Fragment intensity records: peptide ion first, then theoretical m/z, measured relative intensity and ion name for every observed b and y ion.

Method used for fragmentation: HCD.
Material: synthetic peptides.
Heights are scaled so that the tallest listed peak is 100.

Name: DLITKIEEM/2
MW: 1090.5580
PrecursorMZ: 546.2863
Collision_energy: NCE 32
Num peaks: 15
150.058 40 y(1)
229.118 91 b(2)
279.101 8 y(2)
342.202 9 b(3)
408.144 3 y(3)
432.231 3 y(7)^2
443.250 9 b(4)
521.228 6 y(4)
571.345 3 b(5)
649.323 32 y(5)
684.429 7 b(6)
750.370 100 y(6)
813.472 10 b(7)
863.454 55 y(7)
942.514 5 b(8)

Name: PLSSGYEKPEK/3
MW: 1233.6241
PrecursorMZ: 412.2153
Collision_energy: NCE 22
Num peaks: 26
147.113 8 y(1)
187.108 1 y(3)^2
211.144 14 b(2)
251.155 2 y(4)^2
276.155 1 y(2)
298.176 2 b(3)
315.676 1 y(5)^2
373.208 12 y(3)
385.208 1 b(4)
397.208 3 y(6)^2
425.719 5 y(7)^2
442.230 6 b(5)
469.235 10 y(8)^2
480.245 1 b(9)^2
501.303 5 y(4)
512.751 100 y(9)^2
544.767 12 b(10)^2
569.293 52 y(10)^2
605.293 4 b(6)
630.346 6 y(5)
734.336 3 b(7)
793.409 1 y(6)
850.430 3 y(7)
862.430 1 b(8)
937.463 2 y(8)
1024.495 1 y(9)

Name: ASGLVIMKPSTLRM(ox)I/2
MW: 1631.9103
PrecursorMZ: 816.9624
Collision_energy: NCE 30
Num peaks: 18
216.098 6 b(3)
329.182 48 b(4)
428.250 58 b(5)
481.279 8 y(8)^2
541.334 29 b(6)
546.799 4 y(9)^2
603.341 12 y(10)^2
652.875 14 y(11)^2
672.375 10 b(7)
677.897 4 b(13)^2
709.417 4 y(12)^2
737.928 9 y(13)^2
800.470 3 b(8)
833.455 100 y(7)
961.550 29 y(8)
1092.590 48 y(9)
1205.674 33 y(10)
1304.743 11 y(11)